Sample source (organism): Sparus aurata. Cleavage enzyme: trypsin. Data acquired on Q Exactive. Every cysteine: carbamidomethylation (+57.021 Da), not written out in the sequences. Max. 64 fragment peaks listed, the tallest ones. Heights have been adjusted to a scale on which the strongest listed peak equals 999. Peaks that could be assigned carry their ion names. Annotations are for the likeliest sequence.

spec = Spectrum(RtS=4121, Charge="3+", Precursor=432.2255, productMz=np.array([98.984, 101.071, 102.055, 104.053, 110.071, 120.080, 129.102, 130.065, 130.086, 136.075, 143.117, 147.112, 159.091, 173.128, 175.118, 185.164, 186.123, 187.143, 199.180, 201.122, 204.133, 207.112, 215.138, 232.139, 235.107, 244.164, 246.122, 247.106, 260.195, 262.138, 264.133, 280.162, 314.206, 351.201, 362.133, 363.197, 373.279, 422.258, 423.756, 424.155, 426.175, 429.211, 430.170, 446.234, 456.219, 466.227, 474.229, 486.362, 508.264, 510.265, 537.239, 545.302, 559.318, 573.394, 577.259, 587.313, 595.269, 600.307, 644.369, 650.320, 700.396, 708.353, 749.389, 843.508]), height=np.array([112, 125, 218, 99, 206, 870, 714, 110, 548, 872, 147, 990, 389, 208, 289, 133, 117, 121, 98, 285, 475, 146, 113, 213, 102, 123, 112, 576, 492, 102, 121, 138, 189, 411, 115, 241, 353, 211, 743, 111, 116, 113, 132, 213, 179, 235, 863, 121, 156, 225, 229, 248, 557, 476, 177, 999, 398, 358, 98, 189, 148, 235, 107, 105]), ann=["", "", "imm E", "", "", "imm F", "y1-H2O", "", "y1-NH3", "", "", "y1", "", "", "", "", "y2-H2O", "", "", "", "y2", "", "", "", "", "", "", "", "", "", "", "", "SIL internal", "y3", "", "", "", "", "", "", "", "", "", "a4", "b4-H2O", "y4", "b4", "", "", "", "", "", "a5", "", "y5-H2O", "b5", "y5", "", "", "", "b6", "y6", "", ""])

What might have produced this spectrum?
TRESILEDFGK (prob. 0.99)

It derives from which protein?
Heterogeneous nuclear ribonucleoprotein R (HNRNPR, A0A671XCU2), residues 266 to 276.